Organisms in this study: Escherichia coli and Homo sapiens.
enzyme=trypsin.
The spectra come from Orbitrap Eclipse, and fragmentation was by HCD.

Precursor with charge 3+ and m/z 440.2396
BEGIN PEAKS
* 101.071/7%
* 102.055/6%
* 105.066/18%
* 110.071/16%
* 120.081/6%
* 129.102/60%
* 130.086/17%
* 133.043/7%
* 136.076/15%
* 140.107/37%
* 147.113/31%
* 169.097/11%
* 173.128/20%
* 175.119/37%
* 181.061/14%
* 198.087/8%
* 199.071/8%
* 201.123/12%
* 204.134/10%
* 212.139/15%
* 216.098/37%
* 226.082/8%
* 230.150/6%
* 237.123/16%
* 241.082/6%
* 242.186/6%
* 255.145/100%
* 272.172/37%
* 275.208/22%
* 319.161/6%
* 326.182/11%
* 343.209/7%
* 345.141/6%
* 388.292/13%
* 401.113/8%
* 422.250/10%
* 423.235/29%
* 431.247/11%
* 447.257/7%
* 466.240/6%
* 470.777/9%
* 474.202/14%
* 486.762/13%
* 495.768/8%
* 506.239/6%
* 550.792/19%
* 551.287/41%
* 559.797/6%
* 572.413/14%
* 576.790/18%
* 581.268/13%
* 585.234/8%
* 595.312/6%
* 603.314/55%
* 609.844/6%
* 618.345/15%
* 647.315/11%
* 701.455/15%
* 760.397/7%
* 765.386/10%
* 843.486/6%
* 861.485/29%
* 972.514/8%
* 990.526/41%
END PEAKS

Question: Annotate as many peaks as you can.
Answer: 147.11: y1 +K; 275.21: y2 +K; 388.29: y3 +L; 572.41: y4 +K[+56.0262]; 701.46: y5 +E; 861.49: y6 +C[+57.0215]; 431.25: y6^2; 990.53: y7 +E; 495.77: y7^2; 559.80: y8^2 +Q; 603.31: y9^2 +S; 201.12: b2 +LS; 129.10: y1-H2O; 130.09: y1-NH3; 972.51: y7-H2O; 486.76: y7-H2O^2; 550.79: y8-H2O^2; 551.29: y8-NH3^2; 173.13: a2; 345.14: internal SQE; 474.20: internal C[+57.0215]EK[+56.0262]; 101.07: imm(Q); 102.06: imm(E); 133.04: imm(C(cam))

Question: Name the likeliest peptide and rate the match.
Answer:
- LSQEC[+57.0215]EK[+56.0262]LKK: highly likely, 90%

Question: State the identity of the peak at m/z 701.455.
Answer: The peak at m/z 701.455 belongs to y5, i.e. the last 5 residues (EKLKK), charge 1+.